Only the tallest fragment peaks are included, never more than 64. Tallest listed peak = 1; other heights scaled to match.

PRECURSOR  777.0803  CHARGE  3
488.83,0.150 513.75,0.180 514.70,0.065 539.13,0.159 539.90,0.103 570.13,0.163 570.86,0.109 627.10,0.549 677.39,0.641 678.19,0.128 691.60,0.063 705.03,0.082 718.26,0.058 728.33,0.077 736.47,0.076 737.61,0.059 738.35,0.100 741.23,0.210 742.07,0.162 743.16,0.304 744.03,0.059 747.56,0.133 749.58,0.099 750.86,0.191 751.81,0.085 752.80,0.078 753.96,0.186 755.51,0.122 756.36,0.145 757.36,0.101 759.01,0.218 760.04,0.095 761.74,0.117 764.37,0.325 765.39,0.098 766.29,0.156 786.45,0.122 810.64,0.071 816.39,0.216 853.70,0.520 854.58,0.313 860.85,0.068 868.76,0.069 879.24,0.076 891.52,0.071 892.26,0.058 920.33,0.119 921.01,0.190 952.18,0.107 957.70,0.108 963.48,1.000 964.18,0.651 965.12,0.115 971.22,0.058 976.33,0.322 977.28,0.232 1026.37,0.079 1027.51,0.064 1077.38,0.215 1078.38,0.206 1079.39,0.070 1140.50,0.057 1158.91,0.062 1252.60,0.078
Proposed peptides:
1. (+57.02)-VGC(+57.02)LQLINALITPAEELDFR (prob. 0.35)
Precursor neutral mass: 2328.219 Da
Fragment assignments: 879.24 y7+ | 976.33 y8+ | 488.83 y8++ | 1077.38 y9+ | 728.33 b6+ | 1026.37 b9+ | 1252.60 b11+ | 627.10 b11++ | 677.39 b12++ | 761.74 b14++ | 977.28 y8+ isotope | 1027.51 b9+ isotope

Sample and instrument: Proteolysis: trypsin. Fragmentation = CID. Fragment masses are of low resolution, good to about 0.5 m/z.